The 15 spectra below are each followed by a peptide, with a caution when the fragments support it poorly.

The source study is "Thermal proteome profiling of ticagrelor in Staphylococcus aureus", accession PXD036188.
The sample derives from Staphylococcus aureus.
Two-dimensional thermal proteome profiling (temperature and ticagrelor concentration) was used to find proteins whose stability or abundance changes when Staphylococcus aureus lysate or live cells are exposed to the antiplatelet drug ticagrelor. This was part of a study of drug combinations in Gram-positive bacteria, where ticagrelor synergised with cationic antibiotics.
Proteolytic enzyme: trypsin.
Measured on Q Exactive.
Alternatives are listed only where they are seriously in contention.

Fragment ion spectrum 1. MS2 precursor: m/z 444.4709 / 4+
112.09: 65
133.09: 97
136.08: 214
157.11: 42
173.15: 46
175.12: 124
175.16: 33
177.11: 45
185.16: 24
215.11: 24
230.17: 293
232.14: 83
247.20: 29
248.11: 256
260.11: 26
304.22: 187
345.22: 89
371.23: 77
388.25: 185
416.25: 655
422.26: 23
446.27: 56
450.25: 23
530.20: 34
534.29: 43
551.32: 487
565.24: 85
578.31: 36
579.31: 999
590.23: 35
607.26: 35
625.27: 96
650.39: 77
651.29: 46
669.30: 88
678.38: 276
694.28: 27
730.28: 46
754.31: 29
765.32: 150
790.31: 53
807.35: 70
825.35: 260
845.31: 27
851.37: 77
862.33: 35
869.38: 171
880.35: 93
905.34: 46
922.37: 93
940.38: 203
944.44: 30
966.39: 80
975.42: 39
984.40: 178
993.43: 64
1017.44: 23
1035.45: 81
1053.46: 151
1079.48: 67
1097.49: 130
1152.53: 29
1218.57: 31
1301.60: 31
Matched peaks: y1 +R at 175.12, y2 +G at 232.14, y3 +L at 345.22, y4 +T at 446.27, y8 at 869.38, y9 +D at 984.40, y10 +I at 1097.49, b1 +[+229.1629]-W at 416.25, b2 +Y at 579.31, b3 +V at 678.38, y1-18 at 157.11, y2-17 at 215.11, y8-18 at 851.37, y9-18 at 966.39, y10-18 at 1079.48, a1 at 388.25, a2 at 551.32, a3 at 650.39, immonium R-17 at 112.09, immonium Y at 136.08, cleaved tag at 230.17
Best match: [+229.1629]-WYVIDAEGQTLGR with a calcium ion in place of two protons (+37.947 Da) (unlocalised)
Estimated confidence: highly likely
Protein match: Large ribosomal subunit protein uL13 (rplM, Q99S51) | Species: Staphylococcus aureus | Precursor neutral mass: 1773.854 Da

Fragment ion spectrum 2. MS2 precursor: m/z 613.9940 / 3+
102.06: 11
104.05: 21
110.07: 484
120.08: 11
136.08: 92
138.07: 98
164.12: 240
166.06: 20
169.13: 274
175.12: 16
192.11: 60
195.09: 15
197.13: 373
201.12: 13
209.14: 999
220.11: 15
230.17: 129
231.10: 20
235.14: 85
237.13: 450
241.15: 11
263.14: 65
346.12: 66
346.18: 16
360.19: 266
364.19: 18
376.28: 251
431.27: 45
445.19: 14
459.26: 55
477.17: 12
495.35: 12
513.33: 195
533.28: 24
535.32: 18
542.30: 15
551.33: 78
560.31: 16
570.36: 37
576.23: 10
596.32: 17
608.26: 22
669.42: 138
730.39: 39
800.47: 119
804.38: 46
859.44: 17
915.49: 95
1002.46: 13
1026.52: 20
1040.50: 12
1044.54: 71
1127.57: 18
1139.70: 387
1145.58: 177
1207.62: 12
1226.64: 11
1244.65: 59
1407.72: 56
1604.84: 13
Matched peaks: y1 +K[+229.1629] at 376.28, y2 +H at 513.33, y3 +G at 570.36, y4 +V at 669.42, y5 +M at 800.47, y6 +D at 915.49, y7 +E at 1044.54, y8 +T at 1145.58, y9 +V at 1244.65, y10 +Y at 1407.72, b2 +HV at 237.13, b5 +PVY at 596.32, b9 at 1040.50, y7-18 at 1026.52, y8-18 at 1127.57, y9-18 at 1226.64, a2 at 209.14, int(VP-28) at 169.13, int(GH) at 195.09, int(VP) at 197.13, int(VT) at 201.12, int(TE) at 231.10, int(VY-28) at 235.14, int(VY) at 263.14, int(TED) at 346.12, int(YVT-18) at 346.18, int(PVY) at 360.19, int(YVT) at 364.19, int(VTED) at 445.19, int(VPVY) at 459.26, int(TEDM) at 477.17, int(PVYVT) at 560.31, immonium E at 102.06, immonium M at 104.05, immonium H at 110.07, immonium Y at 136.08, cleaved tag at 230.17
Best match: HVPVYVTEDMVGHK[+229.1629]
Estimated confidence: almost certain
Theoretical neutral mass: 1838.9552 Da | Mass error: +2.7 ppm | Protein match: Small ribosomal subunit protein uS19 (rpsS, P66493) | Species: Staphylococcus aureus | Precursor neutral mass: 1838.960 Da

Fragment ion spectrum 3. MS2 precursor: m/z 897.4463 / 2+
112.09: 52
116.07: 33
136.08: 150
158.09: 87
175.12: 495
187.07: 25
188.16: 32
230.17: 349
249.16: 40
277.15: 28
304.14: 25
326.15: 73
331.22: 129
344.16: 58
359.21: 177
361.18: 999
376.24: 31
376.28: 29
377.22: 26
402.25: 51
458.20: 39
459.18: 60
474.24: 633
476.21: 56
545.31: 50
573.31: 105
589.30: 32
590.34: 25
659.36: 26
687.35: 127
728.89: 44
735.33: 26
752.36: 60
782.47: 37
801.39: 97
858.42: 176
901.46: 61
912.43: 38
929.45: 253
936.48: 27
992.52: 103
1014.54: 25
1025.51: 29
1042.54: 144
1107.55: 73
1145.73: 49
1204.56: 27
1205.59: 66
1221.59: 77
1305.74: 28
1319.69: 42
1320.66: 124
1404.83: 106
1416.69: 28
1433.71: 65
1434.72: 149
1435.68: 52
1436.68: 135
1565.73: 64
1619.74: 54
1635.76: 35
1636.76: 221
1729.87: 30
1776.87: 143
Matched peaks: y1 +R at 175.12, y3 +GE at 361.18, y4 +N[+0.9840] at 476.21, y5 +I at 589.30, y6 +Y at 752.36, y8 +AI at 936.48, y10 +NG at 1107.55, y11 +N at 1221.59, y12 +V at 1320.66, y13 +D at 1435.68, b1 +[+229.1629]-E at 359.21, b2 +D at 474.24, b3 +V at 573.31, b4 +N at 687.35, b5 +N at 801.39, b6 +G at 858.42, b7 +A at 929.45, b8 +I at 1042.54, b9 +Y at 1205.59, b11 +IN[+0.9840] at 1433.71, y1-17 at 158.09, y3-17 at 344.16, y4-18 at 458.20, y4-17 at 459.18, y6-17 at 735.33, y11-17 at 1204.56, b7-17 at 912.43, b8-17 at 1025.51, b11-17 at 1416.69, a1 at 331.22, a3 at 545.31, a4 at 659.36, a7 at 901.46, a8 at 1014.54, int(GE) at 187.07, int(IY-28) at 249.16, int(IY) at 277.15, immonium R-17 at 112.09, immonium Y at 136.08, cleaved tag at 230.17
Best match: [+229.1629]-EDVNNGAIYIN[+0.9840]GER
Estimated confidence: almost certain
Theoretical neutral mass: 1792.8794 Da | Mass error: -0.8 ppm | Protein match: Tyrosine--tRNA ligase (tyrS, Q99TD5) | Species: Staphylococcus aureus | Precursor neutral mass: 1792.878 Da

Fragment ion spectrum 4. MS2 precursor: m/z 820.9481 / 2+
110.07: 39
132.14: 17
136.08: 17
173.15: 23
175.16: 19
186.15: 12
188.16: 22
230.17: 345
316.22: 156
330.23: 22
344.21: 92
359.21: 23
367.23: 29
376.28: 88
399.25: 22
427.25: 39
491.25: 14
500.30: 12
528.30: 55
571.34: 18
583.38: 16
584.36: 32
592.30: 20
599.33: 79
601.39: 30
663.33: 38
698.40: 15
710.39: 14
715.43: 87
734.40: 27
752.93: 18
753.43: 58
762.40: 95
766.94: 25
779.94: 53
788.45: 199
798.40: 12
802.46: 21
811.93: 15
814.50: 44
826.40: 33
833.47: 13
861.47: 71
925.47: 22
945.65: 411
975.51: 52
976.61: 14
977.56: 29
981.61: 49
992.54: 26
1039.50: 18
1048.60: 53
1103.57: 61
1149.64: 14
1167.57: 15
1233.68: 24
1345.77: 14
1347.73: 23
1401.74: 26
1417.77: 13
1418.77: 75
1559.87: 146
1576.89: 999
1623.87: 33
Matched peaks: y1 +K[+229.1629] at 376.28, y3 +QP at 601.39, y4 +N at 715.43, y5 +V at 814.50, y6 +Y at 977.56, y7 +A at 1048.60, y8 +T at 1149.64, b1 +[+229.1629]-N at 344.21, b2 +M[+15.9949] at 491.25, b3 +T at 592.30, b4 +A at 663.33, b5 +Y at 826.40, b6 +V at 925.47, b7 +N at 1039.50, b8 +Q at 1167.57, y3-18 at 583.38, y3-17 at 584.36, y4-17 at 698.40, b2-64 at 427.25, b3-64 at 528.30, b4-64 at 599.33, b5-64 at 762.40, b6-64 at 861.47, b7-64 at 975.51, b8-64 at 1103.57, a1 at 316.22, a5 at 798.40, precursor-64^2 at 788.45, precursor-17^2 at 811.93, immonium Y at 136.08, cleaved tag at 230.17
Best match: [+229.1629]-NM[+15.9949]TAYVNQPK[+229.1629] via the M+1 peak
Estimated confidence: almost certain
Theoretical neutral mass: 1638.8805 Da | Precursor neutral mass: 1639.882 Da (M+1 peak)

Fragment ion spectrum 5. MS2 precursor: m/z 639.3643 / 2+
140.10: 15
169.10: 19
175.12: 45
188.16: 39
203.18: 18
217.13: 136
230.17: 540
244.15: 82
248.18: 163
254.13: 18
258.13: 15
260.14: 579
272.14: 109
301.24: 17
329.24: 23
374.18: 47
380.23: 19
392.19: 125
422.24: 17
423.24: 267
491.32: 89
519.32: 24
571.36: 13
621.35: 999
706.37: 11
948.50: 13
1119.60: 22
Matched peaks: y1 +R at 175.12, y6 at 706.37, y8 +IE at 948.50, b1 +[+229.1629]-V at 329.24, b3 +IE at 571.36, a1 at 301.24, cleaved tag at 230.17
Best match: [+229.1629]-VIETSTLER via the M+1 peak
Estimated confidence: about even
Precursor neutral mass: 1276.714 Da (M+1 peak)

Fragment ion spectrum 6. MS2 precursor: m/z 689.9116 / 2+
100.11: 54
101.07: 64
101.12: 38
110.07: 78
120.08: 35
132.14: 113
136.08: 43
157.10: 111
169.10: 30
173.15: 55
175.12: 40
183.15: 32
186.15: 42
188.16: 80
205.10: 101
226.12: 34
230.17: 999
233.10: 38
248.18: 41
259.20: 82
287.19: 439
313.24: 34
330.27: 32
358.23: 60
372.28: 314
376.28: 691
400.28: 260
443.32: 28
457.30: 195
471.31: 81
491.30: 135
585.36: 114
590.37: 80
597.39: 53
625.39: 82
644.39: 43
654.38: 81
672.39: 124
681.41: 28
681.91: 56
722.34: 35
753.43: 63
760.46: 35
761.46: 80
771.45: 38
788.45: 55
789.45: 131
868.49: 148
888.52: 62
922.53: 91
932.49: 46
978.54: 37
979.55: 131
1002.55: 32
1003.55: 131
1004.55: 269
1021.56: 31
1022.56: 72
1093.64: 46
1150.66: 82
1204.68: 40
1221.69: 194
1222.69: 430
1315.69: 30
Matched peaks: y1 +K[+229.1629] at 376.28, y2 +D at 491.30, y3 +V at 590.37, y4 +Y at 753.43, y7 +GPA at 978.54, b1 +[+229.1629]-G at 287.19, b2 +I at 400.28, b3 +G at 457.30, b5 +PA at 625.39, b6 +Y at 788.45, b8 +VD at 1002.55, a1 at 259.20, a2 at 372.28, a5 at 597.39, a6 at 760.46, int(GPA) at 226.12, immonium Y at 136.08, cleaved tag at 230.17, a6 iso1 at 761.46, b6 iso1 at 789.45, y7 iso1 at 979.55, b8 iso1 at 1003.55
Best match: [+229.1629]-GIGPAYVDK[+229.1629] via the M+1 peak
Estimated confidence: almost certain
Theoretical neutral mass: 1376.8069 Da | Protein match: Adenylosuccinate synthetase (purA, P65884) | Species: Staphylococcus aureus | Precursor neutral mass: 1377.809 Da (M+1 peak)

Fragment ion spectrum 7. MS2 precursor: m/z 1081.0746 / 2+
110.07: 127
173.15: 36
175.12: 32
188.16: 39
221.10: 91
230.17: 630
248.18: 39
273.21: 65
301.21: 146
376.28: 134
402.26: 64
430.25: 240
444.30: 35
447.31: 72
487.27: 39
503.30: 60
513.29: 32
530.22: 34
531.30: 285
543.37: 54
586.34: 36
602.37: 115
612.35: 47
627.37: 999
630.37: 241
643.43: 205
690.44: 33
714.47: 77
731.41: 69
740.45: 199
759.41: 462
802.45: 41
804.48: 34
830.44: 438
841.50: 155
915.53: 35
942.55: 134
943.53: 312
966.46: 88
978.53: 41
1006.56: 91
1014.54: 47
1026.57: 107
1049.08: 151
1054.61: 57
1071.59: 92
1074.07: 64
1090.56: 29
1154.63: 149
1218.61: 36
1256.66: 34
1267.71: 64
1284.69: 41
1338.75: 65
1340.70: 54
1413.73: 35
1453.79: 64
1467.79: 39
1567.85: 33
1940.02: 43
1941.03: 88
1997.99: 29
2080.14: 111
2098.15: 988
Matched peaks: y1 +K[+229.1629] at 376.28, y4 +PN[-17.0265]G at 627.37, y5 +L at 740.45, y6 +T at 841.50, y7 +T at 942.55, y8 +E at 1071.59, b1 +[+229.1629]-A at 301.21, b2 +E at 430.25, b3 +T at 531.30, b4 +V at 630.37, b5 +E at 759.41, b6 +A at 830.44, b7 +L at 943.53, b8 +M[+15.9949] at 1090.56, y9-64 at 1154.63, y10-64 at 1267.71, y11-64 at 1338.75, y12-64 at 1467.79, b3-18 at 513.29, b4-18 at 612.35, b8-64 at 1026.57, b10-64 at 1256.66, a1 at 273.21, a2 at 402.26, a3 at 503.30, a4 at 602.37, a5 at 731.41, a6 at 802.45, a7 at 915.53, precursor-64^2 at 1049.08, cleaved tag at 230.17
Best match: [+229.1629]-AETVEALM[+15.9949]ETTLPN[-17.0265]GK[+229.1629]
Estimated confidence: more likely than not
Precursor neutral mass: 2160.135 Da

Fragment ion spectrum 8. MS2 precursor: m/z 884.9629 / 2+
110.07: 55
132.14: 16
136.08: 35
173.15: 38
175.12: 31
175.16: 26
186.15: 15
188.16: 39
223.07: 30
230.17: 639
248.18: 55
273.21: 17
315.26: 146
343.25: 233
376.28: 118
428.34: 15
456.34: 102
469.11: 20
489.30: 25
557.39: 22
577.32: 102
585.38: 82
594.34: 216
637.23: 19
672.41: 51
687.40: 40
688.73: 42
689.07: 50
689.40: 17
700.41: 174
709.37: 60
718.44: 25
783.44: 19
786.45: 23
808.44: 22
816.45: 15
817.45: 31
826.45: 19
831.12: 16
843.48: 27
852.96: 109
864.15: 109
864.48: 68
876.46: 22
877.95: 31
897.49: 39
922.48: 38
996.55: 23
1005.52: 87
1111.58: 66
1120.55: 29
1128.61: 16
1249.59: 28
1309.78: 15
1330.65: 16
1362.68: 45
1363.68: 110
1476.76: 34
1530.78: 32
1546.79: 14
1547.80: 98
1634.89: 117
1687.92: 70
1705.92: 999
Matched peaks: y1 +K[+229.1629] at 376.28, y2 +W[+31.9898] at 594.34, y3 +D at 709.37, y4 +V at 808.44, y5 +N at 922.48, b1 +[+229.1629]-I at 343.25, b2 +L at 456.34, b3 +E at 585.38, b4 +D at 700.41, y2-17 at 577.32, y6-64 at 1005.52, y7-64 at 1120.55, y8-64 at 1249.59, y9-64 at 1362.68, b5-64 at 783.44, b6-64 at 897.49, b7-64 at 996.55, b8-64 at 1111.58, a1 at 315.26, a2 at 428.34, a3 at 557.39, a4 at 672.41, precursor-64^2 at 852.96, precursor-17^2 at 876.46, cleaved tag at 230.17
Best match: [+229.1629]-ILEDM[+15.9949]NVDW[+31.9898]K[+229.1629]
Estimated confidence: highly likely
Theoretical neutral mass: 1767.9119 Da | Mass error: -0.4 ppm | Protein match: Putative dipeptidase SAV1751 (SAV1751, Q7A2R1) | Species: Staphylococcus aureus | Precursor neutral mass: 1767.911 Da

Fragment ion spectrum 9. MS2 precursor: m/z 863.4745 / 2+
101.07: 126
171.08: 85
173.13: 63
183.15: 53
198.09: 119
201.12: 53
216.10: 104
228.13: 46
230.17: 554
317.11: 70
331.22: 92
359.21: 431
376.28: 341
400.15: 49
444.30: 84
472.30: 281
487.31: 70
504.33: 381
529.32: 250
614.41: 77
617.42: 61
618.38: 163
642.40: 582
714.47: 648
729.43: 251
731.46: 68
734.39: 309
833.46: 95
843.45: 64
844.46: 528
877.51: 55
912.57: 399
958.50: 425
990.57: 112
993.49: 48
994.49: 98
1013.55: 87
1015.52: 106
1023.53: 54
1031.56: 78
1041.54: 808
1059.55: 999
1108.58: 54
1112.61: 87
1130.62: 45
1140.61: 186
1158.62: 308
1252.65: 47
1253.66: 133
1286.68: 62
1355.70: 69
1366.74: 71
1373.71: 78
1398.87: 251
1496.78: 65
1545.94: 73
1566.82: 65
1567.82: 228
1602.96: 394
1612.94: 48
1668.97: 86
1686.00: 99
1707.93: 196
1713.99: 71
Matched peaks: y1 +K[+229.1629] at 376.28, y2 +Q at 504.33, y3 +N at 618.38, y4 +I at 731.46, y8 at 1252.65, b1 +[+229.1629]-E at 359.21, b2 +I at 472.30, b4 +FD at 734.39, b5 +V at 833.46, b6 +C[+57.0215] at 993.49, y2-17 at 487.31, a1 at 331.22, a2 at 444.30, immonium Q at 101.07, cleaved tag at 230.17, b6 iso1 at 994.49, y8 iso1 at 1253.66
Best match: [+229.1629]-EIFDVC[+57.0215]INQK[+229.1629] via the M+2 peak
Estimated confidence: highly likely
Theoretical neutral mass: 1722.9380 Da | Precursor neutral mass: 1724.934 Da (M+2 peak)

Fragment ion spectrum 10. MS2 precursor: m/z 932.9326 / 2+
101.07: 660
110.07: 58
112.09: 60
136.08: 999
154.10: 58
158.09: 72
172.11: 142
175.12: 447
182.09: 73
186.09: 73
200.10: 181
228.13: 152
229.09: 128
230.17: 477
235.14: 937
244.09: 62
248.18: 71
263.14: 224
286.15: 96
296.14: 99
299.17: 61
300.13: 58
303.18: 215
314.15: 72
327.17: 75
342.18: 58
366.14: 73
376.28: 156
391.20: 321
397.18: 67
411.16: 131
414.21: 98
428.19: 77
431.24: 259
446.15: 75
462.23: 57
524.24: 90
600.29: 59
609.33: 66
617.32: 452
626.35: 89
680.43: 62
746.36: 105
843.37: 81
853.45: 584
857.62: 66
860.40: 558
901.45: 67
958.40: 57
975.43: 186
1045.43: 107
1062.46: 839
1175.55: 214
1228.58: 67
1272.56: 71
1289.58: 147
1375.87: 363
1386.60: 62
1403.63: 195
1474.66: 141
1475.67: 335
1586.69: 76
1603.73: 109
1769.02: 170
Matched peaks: y1 +R at 175.12, y2 +Q at 303.18, y3 +Q at 431.24, y4 +W at 617.32, y5 +E at 746.36, y6 +N at 860.40, y7 +D at 975.43, y8 +S at 1062.46, y9 +I at 1175.55, y10 +N at 1289.58, y11 +N at 1403.63, y12 +A at 1474.66, b2 +YV at 263.14, b3 +Q at 391.20, b4 +A at 462.23, y1-17 at 158.09, y2-17 at 286.15, y3-17 at 414.21, y4-17 at 600.29, y6-17 at 843.37, y7-17 at 958.40, y8-17 at 1045.43, y10-17 at 1272.56, y11-17 at 1386.60, a2 at 235.14, int(QA-28) at 172.11, int(AN) at 186.09, int(QA) at 200.10, int(VQ) at 228.13, int(NN) at 229.09, int(NE) at 244.09, int(VQA) at 299.17, int(ANN) at 300.13, int(QAN) at 314.15, int(NNI) at 342.18, int(QANN) at 428.19, int(SDNE) at 446.15, immonium Q at 101.07, immonium R-17 at 112.09, immonium Y at 136.08
Best match: YVQANNISDNEWQQR
Estimated confidence: almost certain
Theoretical neutral mass: 1863.8500 Da | Mass error: +0.4 ppm | Protein match: tRNA uridine(34) hydroxylase (trhO, P67326) | Species: Staphylococcus aureus | Precursor neutral mass: 1863.851 Da

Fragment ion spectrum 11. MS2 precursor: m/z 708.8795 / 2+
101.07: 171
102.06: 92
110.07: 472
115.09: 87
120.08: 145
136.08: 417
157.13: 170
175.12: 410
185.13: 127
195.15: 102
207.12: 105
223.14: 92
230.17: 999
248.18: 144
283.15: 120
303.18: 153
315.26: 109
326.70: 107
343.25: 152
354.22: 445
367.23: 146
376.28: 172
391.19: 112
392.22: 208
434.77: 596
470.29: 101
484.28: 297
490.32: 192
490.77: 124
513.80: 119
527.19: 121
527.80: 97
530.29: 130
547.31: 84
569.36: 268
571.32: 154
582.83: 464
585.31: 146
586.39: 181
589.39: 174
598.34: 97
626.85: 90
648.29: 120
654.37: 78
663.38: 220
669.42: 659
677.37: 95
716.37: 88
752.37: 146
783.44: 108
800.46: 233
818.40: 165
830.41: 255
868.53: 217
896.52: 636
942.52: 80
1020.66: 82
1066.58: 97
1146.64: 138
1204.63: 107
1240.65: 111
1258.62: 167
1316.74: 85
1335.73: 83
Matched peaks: y1 +R at 175.12, y2 +Q at 303.18, b5 at 752.37, immonium Q at 101.07, immonium F at 120.08, cleaved tag at 230.17
Best match: [+229.1629]-NSFSSLTFQR via the M+1 peak
Estimated confidence: about even
Precursor neutral mass: 1415.744 Da (M+1 peak)

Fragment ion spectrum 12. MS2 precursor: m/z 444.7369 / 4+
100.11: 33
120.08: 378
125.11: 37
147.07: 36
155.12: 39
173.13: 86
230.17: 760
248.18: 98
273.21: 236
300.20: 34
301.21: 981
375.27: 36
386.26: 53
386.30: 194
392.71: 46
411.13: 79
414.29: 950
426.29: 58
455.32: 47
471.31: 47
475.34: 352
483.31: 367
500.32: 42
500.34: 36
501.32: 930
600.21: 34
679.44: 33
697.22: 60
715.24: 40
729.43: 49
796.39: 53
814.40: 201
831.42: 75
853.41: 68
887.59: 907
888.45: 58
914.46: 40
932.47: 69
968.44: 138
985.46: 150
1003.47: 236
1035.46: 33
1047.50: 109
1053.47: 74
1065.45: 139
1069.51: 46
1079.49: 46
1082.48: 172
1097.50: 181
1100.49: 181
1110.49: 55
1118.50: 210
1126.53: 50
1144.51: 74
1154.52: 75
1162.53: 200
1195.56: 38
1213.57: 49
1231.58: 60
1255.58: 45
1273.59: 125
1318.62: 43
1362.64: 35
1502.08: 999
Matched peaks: -
Best match: unidentified
Precursor neutral mass: 1774.918 Da

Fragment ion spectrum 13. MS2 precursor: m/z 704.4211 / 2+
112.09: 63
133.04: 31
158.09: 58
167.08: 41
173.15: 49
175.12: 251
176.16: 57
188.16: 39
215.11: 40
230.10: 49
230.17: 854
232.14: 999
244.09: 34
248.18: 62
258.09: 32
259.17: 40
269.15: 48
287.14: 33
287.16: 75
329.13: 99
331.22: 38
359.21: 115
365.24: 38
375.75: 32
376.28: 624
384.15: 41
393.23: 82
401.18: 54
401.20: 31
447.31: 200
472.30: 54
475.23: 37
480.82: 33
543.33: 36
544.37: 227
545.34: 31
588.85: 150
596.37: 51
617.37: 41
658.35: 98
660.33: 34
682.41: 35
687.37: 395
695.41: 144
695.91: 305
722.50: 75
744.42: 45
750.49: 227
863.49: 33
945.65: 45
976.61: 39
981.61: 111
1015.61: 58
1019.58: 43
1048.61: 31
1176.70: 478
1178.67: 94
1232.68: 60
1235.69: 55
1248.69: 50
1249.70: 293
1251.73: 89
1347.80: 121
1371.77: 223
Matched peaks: y1 +R at 175.12, y2 +G at 232.14, y6 at 658.35, y7 +K[+229.1629] at 1015.61, b1 +[+229.1629]-Y at 393.23, b2 +K[+229.1629] at 750.49, b4^2 +PI at 480.82, b6 +TN[+0.9840] at 1176.70, b6^2 at 588.85, b7^2 +G at 617.37, y1-17 at 158.09, y2-17 at 215.11, a1 at 365.24, a2 at 722.50, precursor-18^2 at 695.41, precursor-17^2 at 695.91, immonium R-17 at 112.09, cleaved tag at 230.17
Best match: [+229.1629]-YK[+229.1629]PITN[+0.9840]GR
Estimated confidence: almost certain
Theoretical neutral mass: 1406.8287 Da | Mass error: -0.8 ppm | Protein match: Large ribosomal subunit protein uL2 (rplB, P60431) | Species: Staphylococcus aureus | Precursor neutral mass: 1406.828 Da

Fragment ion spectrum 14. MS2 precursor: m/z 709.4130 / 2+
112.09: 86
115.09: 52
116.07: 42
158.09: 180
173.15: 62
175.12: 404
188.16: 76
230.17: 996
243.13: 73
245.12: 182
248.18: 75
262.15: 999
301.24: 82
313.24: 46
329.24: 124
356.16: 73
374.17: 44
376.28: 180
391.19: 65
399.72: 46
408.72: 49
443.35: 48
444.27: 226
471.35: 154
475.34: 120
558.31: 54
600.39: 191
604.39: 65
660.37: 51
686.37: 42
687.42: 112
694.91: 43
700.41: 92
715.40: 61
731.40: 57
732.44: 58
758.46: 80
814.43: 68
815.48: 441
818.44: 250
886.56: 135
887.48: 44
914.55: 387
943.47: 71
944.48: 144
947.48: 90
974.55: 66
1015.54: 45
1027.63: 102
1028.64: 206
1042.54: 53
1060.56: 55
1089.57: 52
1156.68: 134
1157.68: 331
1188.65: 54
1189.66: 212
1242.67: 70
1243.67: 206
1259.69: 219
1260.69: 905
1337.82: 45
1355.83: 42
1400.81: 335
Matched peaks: y1 +R at 175.12, y2 +S at 262.15, y3 +E at 391.19, y6 +GVI at 660.37, y7 +A at 731.40, y8 +S at 818.44, y9 +E at 947.48, y10 +L at 1060.56, b2 +K[+229.1629]L at 471.35, b3 +E at 600.39, b4 +S at 687.42, b5 +A at 758.46, b6 +G at 815.48, b7 +V at 914.55, b8 +I at 1027.63, b9 +E at 1156.68, y1-17 at 158.09, y2-17 at 245.12, y3-17 at 374.17, a2 at 443.35, a7 at 886.56, precursor-18^2 at 700.41, int(LE) at 243.13, immonium R-17 at 112.09, cleaved tag at 230.17
Best match: K[+229.1629]LESAGVIESR
Estimated confidence: about even
Next best: [+229.1629]-KLESAGVIESR [about even]
Protein match: Global transcriptional regulator CodY (codY, P63843) | Species: Staphylococcus aureus | Precursor neutral mass: 1416.811 Da

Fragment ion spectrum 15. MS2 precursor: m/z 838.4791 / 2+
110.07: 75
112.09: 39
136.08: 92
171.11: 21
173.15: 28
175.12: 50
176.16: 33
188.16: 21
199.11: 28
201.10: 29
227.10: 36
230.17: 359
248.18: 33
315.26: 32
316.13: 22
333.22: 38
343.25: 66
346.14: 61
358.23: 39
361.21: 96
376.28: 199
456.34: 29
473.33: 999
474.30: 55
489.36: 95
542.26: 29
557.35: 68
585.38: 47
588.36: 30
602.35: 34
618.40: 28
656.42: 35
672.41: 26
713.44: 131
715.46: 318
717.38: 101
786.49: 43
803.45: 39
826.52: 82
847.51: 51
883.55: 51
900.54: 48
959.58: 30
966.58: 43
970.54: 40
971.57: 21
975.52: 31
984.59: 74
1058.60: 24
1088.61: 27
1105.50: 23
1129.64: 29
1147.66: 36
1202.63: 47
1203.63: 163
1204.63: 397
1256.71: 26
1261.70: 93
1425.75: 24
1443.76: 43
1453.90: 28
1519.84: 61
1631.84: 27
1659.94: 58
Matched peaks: y1 +K[+229.1629] at 376.28, y2 +P at 473.33, y3 +D at 588.36, b1 +[+229.1629]-M at 361.21, b2 +L at 474.30, b3 +Q at 602.35, b4 +D at 717.38, b9 at 1202.63, a1 at 333.22, cleaved tag at 230.17, b9 iso1 at 1203.63
Best match: [+229.1629]-MLQDLSGIDPK[+229.1629] via the M+1 peak
Estimated confidence: almost certain
Theoretical neutral mass: 1673.9428 Da | Precursor neutral mass: 1674.944 Da (M+1 peak)